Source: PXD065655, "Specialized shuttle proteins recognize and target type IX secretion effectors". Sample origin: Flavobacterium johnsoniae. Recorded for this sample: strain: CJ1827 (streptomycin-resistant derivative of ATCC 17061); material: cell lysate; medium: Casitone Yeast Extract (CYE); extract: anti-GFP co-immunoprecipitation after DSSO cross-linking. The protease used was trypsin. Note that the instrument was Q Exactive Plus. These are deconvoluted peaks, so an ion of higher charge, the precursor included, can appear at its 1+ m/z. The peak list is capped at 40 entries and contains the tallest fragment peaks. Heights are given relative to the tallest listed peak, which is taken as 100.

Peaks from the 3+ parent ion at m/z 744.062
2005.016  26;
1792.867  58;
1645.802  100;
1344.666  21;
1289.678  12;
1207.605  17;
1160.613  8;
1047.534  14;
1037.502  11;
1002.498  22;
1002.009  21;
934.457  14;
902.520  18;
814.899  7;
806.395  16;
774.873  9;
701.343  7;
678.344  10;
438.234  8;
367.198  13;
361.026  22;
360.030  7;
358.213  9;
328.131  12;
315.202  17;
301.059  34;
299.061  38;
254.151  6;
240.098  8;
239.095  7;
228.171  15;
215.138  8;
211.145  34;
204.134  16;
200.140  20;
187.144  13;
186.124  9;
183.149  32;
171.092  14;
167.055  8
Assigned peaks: 204.134 [y2], 367.198 [y3], 438.234 [y4], 1037.502 [y9], 1207.605 [y11], 1344.666 [y12], 701.343 [y13++], 774.873 [y14++], 1645.802 [y15], 1792.867 [y16], 1002.009 [y18++], 228.171 [b2], 186.124 [y2-H2O], 814.899 [y15-NH3++], 211.145 [b2-NH3], 358.213 [internal PLF]
Sequences that fit: {"VKPLFPFGHGLSYTTFAYGK": "99%"}
Modifications: none | Formula: C110H156N24O26 | Backbone bonds with an ion: 11 of 19 | Protein's organism: Flavobacterium johnsoniae